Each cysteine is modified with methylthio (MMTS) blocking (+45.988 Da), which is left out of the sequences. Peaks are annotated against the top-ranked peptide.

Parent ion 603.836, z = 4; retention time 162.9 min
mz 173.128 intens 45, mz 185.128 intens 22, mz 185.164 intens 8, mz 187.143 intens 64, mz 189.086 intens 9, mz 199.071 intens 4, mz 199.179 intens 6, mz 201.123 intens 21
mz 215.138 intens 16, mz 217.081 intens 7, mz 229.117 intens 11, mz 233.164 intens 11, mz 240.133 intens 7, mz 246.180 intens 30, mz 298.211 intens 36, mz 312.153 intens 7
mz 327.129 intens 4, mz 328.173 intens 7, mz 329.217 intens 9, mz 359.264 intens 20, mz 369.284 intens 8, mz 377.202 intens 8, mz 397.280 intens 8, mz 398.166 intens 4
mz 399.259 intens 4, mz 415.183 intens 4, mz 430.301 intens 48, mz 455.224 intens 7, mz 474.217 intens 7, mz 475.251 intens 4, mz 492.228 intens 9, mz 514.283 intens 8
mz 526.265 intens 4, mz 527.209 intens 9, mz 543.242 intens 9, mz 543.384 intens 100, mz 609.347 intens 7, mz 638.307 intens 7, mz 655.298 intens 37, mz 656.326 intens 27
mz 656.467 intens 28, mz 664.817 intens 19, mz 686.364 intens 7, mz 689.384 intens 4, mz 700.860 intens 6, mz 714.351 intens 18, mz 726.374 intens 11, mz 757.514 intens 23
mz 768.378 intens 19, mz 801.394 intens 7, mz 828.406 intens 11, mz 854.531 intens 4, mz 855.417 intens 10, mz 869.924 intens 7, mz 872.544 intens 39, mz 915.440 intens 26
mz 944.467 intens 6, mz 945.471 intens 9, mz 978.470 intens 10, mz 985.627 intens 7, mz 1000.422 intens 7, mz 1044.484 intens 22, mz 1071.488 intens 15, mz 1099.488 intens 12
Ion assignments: 246.180 -> y2 +VK, 359.264 -> y3 +L, 430.301 -> y4 +A, 543.384 -> y5 +L, 656.467 -> y6 +I, 757.514 -> y7 +T, 872.544 -> y8 +D, 985.627 -> y9 +I, 201.123 -> b2 +SL, 329.217 -> b3 +K, 328.173 -> b6^2 +PND, 726.374 -> b7 +A, 855.417 -> b8 +E, 1071.488 -> b10 +SE, 664.817 -> b12^2 +KE, 714.351 -> b13^2 +V, 828.406 -> b15^2 +ID, 854.531 -> y8-18, 638.307 -> b6-17, 869.924 -> b16-18^2, 173.128 -> a2, 185.128 -> internal LA, 187.143 -> internal TI-28, 189.086 -> internal ES-28, 199.071 -> internal ES-18, 215.138 -> internal TI, 217.081 -> internal ES, 229.117 -> internal EV, 298.211 -> internal ILA, 327.129 -> internal PND, 397.280 -> internal LALV, 398.166 -> internal PNDA, 399.259 -> internal TILA, 455.224 -> internal KPND, 474.217 -> internal ESEK, 527.209 -> internal PNDAE
Candidate: SLKPNDAESEKEVIDTILALVK - 99%
Modifications: none | Theoretical neutral mass: 2411.3159 Da | Matched intensity: 70% | Bond coverage: 15 of 21 | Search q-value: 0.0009 | Source protein: Pyruvate decarboxylase isozyme 1 (PDC1, P06169) | Location: 188-209 | Peptide ends: one end was not made by the enzyme

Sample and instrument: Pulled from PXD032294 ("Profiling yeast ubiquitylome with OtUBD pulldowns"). Sample organism: Saccharomyces cerevisiae. Conditions of this sample: material: whole cell lysate, affinity pulldown eluate; medium: YPD; time: mid-exponential phase. Peptides were produced with trypsin as the protease. Recorded on Q Exactive.